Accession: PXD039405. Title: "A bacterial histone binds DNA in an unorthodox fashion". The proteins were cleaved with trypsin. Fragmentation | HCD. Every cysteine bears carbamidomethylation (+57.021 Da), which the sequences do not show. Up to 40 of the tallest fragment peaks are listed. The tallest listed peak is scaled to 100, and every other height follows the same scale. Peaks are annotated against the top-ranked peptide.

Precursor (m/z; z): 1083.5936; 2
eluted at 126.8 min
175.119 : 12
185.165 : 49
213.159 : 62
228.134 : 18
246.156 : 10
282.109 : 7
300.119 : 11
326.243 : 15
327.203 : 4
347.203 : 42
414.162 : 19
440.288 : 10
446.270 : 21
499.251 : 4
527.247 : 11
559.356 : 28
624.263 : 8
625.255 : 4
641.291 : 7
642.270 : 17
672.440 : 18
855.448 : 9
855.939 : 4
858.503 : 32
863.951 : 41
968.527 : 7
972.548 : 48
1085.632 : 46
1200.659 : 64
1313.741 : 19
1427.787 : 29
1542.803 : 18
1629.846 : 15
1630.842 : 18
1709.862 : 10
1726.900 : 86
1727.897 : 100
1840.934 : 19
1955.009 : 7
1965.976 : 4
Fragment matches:
  175.119 y1
  246.156 y2
  347.203 y3
  446.270 y4
  559.356 y5
  672.440 y6
  858.503 y8
  972.548 y9
  1085.632 y10
  1200.659 y11
  1313.741 y12
  1427.787 y13
  1542.803 y14
  1629.846 y15
  1726.900 y16
  863.951 y16(2+)
  1840.934 y17
  213.159 b2
  326.243 b3
  440.288 b4
  1709.862 y16-NH3
  855.448 y16-NH3(2+)
  185.165 a2
  228.134 IN internal
  282.109 PSD-H2O internal
  300.119 PSD internal
  414.162 NPSD internal
  527.247 PSDNL internal
  642.270 PSDNLD internal
  1630.842 y15 iso1
  1727.897 y16 iso1
Rank 1: VIINPSDNLDLNGEILVTAR (prob. 0.99)
Modified residues: none | Elemental formula: C94H160N26O32 | Monoisotopic mass: 2165.1692 Da | Mass error: +1.6 ppm | Intensity explained: 95% | Bond coverage: 17 of 19 | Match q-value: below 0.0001 | From protein: Phosphoenolpyruvate synthase (B9G79_03615, A0A1Z3N5G4) | Species: Bdellovibrio bacteriovorus | Observed mass: 2165.173 Da | Order not fixed by the main ion series: V1-I2, G13-E14